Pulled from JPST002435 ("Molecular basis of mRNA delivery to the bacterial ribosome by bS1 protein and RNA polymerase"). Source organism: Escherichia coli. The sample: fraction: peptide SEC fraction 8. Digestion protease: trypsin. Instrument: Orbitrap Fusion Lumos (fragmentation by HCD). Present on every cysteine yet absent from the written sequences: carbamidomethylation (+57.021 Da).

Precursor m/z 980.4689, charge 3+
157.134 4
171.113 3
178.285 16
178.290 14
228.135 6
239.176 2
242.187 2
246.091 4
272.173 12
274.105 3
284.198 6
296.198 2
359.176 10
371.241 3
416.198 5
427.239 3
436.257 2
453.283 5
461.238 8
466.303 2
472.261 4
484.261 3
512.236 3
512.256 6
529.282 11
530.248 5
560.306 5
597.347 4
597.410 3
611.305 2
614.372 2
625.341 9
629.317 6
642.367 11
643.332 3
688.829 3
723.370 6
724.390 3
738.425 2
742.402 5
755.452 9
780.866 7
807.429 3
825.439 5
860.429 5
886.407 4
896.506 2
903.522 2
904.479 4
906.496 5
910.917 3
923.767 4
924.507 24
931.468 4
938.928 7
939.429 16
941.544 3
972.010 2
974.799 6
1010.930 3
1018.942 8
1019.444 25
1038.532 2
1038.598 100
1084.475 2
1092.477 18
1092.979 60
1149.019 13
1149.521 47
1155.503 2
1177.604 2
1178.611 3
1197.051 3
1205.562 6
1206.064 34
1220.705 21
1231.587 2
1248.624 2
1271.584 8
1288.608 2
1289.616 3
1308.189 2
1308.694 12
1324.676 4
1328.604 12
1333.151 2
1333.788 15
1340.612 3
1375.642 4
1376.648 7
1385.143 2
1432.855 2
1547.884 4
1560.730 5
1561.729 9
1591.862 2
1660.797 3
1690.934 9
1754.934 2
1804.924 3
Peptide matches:
1. GLINMLIFCGCVGQSGGGWAHYVGQEK picked at isotope +1 (prob. 0.90)
Formula: C129H196N36O37S3 | Calculated mass: 2937.3724 Da | Intensity explained: 49% | Bonds covered: 16 of 26 | Protein match: Respiratory nitrate reductase 1 alpha chain (narG, P09152) | Residues: 557-583 | Organism: Escherichia coli | Precursor neutral mass: 2938.385 Da (M+1 peak)
Peak annotations:
b2 171.11
b3 284.20
internal INM 359.18
y4 461.24
internal LINM 472.26
b5-NH3 512.26
b5 529.28
y5 560.31
a6 614.37
b6-NH3 625.34
b6 642.37
y6 723.37
b7-NH3 738.43
b7 755.45
y15^2 780.87
y7 860.43
y8 931.47
y18^2 938.93
y18^2 iso1 939.43
y19^2 1018.94
y19^2 iso1 1019.44
y20^2 1092.48
y20^2 iso1 1092.98
y21^2 1149.02
y21^2 iso1 1149.52
y22-NH3^2 1197.05
y22^2 1205.56
y22^2 iso1 1206.06
y11 1231.59
y12-NH3 1271.58
y12 1288.61
y12 iso1 1289.62
y13 1375.64
y13 iso1 1376.65
y15 1560.73
y15 iso1 1561.73